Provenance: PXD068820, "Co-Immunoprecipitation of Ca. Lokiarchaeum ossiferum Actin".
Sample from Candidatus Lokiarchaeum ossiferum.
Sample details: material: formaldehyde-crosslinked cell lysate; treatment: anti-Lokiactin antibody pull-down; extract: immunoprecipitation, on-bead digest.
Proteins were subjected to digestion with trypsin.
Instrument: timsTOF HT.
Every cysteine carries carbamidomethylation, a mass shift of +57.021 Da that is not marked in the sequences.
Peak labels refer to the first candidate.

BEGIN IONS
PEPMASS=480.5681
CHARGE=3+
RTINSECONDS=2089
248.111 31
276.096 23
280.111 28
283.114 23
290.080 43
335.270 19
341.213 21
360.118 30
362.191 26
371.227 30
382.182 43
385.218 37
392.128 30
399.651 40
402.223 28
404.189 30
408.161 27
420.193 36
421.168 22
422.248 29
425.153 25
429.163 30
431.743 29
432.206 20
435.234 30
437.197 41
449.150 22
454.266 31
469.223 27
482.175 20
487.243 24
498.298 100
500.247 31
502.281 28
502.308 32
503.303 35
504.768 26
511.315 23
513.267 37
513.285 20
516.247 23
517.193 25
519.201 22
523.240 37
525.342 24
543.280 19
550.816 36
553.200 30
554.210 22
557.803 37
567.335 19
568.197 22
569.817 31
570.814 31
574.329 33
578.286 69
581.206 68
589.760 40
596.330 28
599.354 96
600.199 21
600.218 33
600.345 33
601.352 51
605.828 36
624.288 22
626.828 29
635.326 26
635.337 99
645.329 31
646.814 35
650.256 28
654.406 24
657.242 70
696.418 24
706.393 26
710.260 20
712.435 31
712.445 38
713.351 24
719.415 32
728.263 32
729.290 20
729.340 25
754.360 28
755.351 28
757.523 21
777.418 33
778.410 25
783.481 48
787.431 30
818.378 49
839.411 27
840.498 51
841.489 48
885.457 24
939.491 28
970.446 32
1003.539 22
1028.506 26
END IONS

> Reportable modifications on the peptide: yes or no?
Nope.

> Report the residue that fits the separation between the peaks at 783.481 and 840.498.
The spacing of 57.017 matches glycine (G), whose residue mass is 57.021.

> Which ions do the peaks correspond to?
385.218 [y3]; 498.298 [y4]; 599.354 [y5]; 712.435 [y6]; 783.481 [y7]; 840.498 [y8]; 1003.539 [y9]; 502.281 [y9(2+)]; 646.814 [y11(2+)]; 600.218 [b4]; 657.242 [b5]; 728.263 [b6]; 557.803 [y10-H2O(2+)]; 710.260 [b6-H2O]; 280.111 [a2]

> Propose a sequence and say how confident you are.
FCEYGAITIHTK 99%

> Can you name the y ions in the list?
y3, y4, y5, y6, y7, y8, y9 and y11.

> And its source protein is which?
Ion-translocating oxidoreductase complex subunit B (NEF87_000183, A0ABY6HK50), residues 106 to 117.

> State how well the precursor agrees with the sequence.
The m/z calculates to 480.5711, so the error is -6.3 ppm.